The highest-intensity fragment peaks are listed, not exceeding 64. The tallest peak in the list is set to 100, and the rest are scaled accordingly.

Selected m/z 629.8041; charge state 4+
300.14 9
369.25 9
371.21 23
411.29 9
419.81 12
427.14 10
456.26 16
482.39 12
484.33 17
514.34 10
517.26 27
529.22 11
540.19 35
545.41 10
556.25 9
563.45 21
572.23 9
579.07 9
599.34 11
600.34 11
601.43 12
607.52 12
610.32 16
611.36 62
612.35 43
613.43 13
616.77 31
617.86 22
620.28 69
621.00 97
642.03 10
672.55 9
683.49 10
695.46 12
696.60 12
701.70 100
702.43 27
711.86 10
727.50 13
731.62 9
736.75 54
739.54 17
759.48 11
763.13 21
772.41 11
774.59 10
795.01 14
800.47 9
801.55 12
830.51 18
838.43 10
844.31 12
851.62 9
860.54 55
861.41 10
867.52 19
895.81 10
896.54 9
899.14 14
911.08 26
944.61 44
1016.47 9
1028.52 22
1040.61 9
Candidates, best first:
1. MVRPQDTVAYEDLSEDYTQKK, probability 98%
Elemental formula: C108H170N28O39S; Monoisotopic mass: 2515.1901 Da; Precursor error: -1.1 ppm; Matched intensity: 4%; Source protein: Zinc finger protein 852 (ZNF852, Q6ZMS4); Residues: 1-21; Protein's organism: Homo sapiens; Observed mass: 2515.187 Da; Residues the ladder does not order: M1-P4, Q5-D6, T7-K21
Assigned peaks: 484.33 = b4, 456.26 = y7++ or a4, 727.50 = b6, 369.25 = b3-H2O

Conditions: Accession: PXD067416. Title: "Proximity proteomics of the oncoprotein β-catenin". Sample from Homo sapiens. Sample conditions: strain: HEK293T; material: cells, streptavidin pull-down of biotinylated proteins; treatment: biotin; dose: 50 µM biotin; time: 18 h biotin labelling; medium: DMEM with 10% fetal bovine serum. For digestion, trypsin was used. Spectra were acquired by CID fragmentation; the instrument was LTQ Orbitrap Velos. Fragment tolerance: 0.5 m/z.